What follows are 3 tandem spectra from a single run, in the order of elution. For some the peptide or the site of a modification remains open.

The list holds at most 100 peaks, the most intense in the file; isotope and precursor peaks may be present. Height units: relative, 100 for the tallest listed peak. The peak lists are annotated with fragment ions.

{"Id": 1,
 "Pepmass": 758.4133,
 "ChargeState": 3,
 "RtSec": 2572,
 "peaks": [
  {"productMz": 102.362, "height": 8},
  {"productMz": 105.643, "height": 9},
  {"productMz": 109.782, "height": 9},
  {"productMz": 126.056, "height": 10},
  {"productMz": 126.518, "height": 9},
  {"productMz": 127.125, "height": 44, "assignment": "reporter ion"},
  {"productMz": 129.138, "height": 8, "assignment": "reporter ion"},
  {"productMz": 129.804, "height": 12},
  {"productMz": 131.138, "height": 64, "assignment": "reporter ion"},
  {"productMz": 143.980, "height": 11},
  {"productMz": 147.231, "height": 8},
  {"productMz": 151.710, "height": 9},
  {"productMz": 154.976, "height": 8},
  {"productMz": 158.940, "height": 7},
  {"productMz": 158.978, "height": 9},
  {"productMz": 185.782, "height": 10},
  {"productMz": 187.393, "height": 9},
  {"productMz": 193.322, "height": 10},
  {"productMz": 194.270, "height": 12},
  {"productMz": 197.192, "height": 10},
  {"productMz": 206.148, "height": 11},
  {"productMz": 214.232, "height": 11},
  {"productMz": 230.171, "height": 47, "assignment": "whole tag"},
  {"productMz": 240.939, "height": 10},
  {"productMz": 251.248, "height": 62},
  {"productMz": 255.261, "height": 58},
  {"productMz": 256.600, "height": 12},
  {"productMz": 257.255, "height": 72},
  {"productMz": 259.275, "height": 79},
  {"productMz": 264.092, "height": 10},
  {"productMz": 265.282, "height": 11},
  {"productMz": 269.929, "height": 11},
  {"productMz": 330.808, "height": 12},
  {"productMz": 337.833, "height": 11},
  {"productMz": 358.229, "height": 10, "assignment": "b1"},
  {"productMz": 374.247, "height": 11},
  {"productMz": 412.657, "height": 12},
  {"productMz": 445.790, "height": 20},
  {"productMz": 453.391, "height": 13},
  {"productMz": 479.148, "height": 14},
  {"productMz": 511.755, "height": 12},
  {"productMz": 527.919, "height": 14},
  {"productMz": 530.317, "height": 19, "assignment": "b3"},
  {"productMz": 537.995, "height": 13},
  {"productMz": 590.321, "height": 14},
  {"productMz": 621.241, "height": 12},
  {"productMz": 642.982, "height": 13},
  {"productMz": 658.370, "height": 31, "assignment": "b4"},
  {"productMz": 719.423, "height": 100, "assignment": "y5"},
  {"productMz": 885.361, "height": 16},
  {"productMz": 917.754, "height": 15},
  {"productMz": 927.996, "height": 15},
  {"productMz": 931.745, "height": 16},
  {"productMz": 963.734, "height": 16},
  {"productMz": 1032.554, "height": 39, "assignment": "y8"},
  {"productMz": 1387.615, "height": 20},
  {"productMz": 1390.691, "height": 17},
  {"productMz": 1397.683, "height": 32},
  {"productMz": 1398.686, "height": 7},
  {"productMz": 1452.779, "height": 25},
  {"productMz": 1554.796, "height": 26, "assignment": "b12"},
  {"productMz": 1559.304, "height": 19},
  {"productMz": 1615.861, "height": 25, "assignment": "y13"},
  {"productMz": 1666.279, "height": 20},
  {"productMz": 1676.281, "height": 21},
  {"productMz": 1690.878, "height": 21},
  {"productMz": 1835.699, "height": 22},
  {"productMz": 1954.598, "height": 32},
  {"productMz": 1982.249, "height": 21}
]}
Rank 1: (tmt)-QATQPTQTRPTN(deam)SAQGK(tmt)
Confidence: 0.35

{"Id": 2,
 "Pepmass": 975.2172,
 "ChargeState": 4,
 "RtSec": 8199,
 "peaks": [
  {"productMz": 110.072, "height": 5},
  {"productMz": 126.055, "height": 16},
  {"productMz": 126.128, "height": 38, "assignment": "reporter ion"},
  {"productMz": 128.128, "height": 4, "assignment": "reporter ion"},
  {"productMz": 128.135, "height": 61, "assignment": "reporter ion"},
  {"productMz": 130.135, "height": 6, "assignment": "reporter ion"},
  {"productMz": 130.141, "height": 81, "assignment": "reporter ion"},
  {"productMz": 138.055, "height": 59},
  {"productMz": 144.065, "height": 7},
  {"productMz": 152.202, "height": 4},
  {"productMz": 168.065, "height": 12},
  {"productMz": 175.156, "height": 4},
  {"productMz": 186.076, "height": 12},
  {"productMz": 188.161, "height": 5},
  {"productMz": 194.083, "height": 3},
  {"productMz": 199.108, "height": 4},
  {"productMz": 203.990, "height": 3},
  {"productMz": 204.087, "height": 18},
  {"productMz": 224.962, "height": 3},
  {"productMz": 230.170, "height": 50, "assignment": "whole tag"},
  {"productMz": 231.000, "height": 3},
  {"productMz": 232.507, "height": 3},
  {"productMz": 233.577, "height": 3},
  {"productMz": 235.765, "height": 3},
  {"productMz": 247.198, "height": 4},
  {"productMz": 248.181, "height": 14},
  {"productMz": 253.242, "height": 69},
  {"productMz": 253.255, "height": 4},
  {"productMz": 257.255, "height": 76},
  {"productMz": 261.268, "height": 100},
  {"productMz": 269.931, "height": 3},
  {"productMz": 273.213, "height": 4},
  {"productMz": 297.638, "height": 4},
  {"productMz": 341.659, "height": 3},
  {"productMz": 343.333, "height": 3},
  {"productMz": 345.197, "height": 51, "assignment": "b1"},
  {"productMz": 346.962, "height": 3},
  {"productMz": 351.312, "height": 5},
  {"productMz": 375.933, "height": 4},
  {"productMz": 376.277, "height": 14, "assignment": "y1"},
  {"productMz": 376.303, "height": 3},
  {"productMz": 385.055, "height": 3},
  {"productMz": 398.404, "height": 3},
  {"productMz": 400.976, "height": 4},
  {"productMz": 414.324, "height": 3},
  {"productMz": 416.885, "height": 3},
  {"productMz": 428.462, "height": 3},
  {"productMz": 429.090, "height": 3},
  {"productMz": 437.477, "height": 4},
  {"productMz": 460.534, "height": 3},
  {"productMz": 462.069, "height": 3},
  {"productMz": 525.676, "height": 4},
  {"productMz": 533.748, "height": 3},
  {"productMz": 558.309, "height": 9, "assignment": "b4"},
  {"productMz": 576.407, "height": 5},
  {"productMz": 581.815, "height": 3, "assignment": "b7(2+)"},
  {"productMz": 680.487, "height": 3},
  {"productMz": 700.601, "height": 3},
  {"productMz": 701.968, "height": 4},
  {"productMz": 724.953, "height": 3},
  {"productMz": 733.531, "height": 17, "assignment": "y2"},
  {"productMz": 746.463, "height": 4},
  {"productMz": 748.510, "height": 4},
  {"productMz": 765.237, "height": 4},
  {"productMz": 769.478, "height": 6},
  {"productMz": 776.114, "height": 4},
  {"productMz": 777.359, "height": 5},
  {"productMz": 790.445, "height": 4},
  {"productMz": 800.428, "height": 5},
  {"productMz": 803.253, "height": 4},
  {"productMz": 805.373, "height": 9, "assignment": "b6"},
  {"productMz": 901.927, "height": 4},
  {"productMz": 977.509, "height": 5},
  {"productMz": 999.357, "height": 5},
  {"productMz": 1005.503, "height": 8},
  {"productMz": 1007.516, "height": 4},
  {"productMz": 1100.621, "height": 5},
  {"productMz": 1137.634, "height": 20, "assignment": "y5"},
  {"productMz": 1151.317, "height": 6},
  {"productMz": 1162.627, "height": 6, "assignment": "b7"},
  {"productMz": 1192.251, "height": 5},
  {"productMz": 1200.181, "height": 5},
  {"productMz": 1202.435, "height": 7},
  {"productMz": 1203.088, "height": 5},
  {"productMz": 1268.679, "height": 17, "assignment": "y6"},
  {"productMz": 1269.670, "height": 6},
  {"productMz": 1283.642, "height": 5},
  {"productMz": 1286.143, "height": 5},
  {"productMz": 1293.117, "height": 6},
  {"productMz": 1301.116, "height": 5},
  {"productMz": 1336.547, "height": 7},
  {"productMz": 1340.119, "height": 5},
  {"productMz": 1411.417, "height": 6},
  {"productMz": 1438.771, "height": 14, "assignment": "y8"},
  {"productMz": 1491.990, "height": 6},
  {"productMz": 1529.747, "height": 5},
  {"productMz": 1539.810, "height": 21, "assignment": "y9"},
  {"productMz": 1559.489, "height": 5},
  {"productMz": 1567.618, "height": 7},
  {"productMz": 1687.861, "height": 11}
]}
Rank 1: (tmt)-N(deam)GGVC(cam)SK(tmt)PEMC(cam)DC(cam)GAEFTGIMC(cam)EDK(tmt)K(tmt)
Confidence: 0.90
Residues whose order the peaks leave open: G2-V4, C5-S6, P8-F17, G19-I20, C22-D24

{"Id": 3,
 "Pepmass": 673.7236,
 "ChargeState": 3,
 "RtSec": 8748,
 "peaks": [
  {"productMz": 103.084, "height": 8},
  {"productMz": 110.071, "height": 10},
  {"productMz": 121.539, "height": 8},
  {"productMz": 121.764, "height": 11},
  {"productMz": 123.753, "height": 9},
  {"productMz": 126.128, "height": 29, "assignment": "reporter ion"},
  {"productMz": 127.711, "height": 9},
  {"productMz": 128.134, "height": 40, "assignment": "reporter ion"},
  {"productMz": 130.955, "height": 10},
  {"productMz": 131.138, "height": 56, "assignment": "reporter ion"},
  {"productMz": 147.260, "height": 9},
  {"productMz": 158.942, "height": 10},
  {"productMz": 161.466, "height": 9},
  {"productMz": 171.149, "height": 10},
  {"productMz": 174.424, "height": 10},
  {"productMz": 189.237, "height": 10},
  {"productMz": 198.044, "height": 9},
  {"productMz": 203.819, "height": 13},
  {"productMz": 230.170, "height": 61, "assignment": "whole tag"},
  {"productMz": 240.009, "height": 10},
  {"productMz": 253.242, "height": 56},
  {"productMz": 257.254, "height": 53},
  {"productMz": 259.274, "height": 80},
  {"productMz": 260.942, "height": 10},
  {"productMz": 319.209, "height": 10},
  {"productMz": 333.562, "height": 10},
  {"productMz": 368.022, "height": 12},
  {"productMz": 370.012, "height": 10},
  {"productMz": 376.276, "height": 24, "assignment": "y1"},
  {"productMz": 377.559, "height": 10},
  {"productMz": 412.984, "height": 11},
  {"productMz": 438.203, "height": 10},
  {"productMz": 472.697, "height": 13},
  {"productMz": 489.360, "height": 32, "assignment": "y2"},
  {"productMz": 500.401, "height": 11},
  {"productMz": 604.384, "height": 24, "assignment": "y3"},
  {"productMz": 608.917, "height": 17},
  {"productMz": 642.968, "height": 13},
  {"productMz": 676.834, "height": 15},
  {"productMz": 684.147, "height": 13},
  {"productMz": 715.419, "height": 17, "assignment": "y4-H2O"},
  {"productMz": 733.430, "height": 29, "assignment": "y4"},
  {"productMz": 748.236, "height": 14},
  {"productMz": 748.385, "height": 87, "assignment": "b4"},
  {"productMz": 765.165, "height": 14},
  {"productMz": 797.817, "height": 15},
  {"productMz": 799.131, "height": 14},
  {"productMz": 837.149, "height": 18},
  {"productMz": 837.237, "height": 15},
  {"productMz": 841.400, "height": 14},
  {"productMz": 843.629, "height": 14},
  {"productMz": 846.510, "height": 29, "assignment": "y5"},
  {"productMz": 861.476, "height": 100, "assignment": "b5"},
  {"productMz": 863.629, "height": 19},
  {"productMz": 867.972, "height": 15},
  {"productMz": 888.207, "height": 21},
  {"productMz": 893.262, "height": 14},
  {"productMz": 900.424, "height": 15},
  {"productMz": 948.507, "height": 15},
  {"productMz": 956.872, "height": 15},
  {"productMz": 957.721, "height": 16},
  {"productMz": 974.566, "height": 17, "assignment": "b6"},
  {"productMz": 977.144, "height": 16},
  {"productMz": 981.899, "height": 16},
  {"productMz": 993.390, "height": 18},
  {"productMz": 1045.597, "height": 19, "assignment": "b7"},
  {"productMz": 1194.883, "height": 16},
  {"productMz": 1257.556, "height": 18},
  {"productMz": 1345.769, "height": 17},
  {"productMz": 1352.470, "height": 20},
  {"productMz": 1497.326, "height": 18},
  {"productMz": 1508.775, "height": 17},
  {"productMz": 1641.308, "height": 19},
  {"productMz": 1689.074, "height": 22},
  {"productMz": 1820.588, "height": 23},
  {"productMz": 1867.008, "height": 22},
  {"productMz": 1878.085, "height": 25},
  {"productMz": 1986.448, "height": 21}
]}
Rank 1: K(tmt)C(cam)TELIAQLEDLK(tmt)
Confidence: 0.98
Residues whose order the peaks leave open: K1-E4

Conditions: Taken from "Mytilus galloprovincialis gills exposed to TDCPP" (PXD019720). Species sampled: Mytilus galloprovincialis. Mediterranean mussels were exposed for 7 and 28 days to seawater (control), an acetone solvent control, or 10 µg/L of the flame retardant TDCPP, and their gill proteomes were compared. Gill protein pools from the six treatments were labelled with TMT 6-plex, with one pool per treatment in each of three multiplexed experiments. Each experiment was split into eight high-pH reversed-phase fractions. Recorded for this sample: run type: fraction series; material: gills; mixed conditions: control, solvent control (acetone) and TDCPP 10 µg/L at 7 and 28 days; extract: high pH reversed-phase peptide fraction; fraction: fraction 4. The proteins had been digested by trypsin. Instrument for these spectra: LTQ Orbitrap Elite.